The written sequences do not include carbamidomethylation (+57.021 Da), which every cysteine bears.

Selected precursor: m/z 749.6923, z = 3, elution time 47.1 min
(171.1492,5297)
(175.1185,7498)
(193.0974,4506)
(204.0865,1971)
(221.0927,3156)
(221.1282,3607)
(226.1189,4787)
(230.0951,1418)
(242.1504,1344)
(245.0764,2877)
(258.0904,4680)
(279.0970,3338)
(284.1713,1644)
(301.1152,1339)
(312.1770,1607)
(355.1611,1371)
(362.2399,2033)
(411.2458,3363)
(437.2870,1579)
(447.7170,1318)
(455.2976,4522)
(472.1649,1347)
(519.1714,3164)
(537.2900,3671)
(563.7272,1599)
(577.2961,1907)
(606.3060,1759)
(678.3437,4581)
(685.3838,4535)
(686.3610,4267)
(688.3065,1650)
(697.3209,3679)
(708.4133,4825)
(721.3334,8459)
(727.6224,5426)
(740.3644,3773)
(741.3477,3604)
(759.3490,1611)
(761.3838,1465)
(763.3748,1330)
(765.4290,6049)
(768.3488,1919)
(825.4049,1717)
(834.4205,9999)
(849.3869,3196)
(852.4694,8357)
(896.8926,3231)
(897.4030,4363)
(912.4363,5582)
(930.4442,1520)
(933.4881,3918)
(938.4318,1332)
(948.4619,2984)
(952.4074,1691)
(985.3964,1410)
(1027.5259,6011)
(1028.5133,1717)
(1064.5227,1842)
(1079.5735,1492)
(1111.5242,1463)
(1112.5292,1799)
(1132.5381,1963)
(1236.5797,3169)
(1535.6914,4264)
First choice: VVKQPCPSDGDMVIDEDKSK
Confidence in the match: 90%
PTMs: only the fixed ones
Elemental formula: C93H155N25O35S2
Precursor mass error: -0.4 ppm
Explained intensity: 27%
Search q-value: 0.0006
Protein: PC4 and SFRS1-interacting protein (Psip1, Q99JF8)
Precursor neutral mass: 2246.055 Da
Residues whose order the peaks leave open: V1-Q4, P5-C6, P7-D9, G10-D11, E16-D17, K18-K20
Fragment assignments:
y3 +KSK 362.24
y5 +ED 606.31
y6 +D 721.33
y7 +I 834.42
y8 +V 933.49
y9 +M 1064.52
y11 +GD 1236.58
y14 +PSD 1535.69
y14²⁺ 768.35
y16²⁺ +PC 896.89
b4 455.30
y14-H2O²⁺ 759.35
y17-NH3²⁺ 952.41
b4-H2O 437.29
a2 171.15
int(PSDGD) 472.16

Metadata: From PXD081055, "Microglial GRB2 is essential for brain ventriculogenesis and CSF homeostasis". Taxonomy: Mus musculus. Sample conditions: material: whole brain; genotype: wild type (Grb2 fl/fl control). Peptides were generated by digestion with trypsin. The instrument in this experiment was Q Exactive Plus; ions were fragmented by HCD.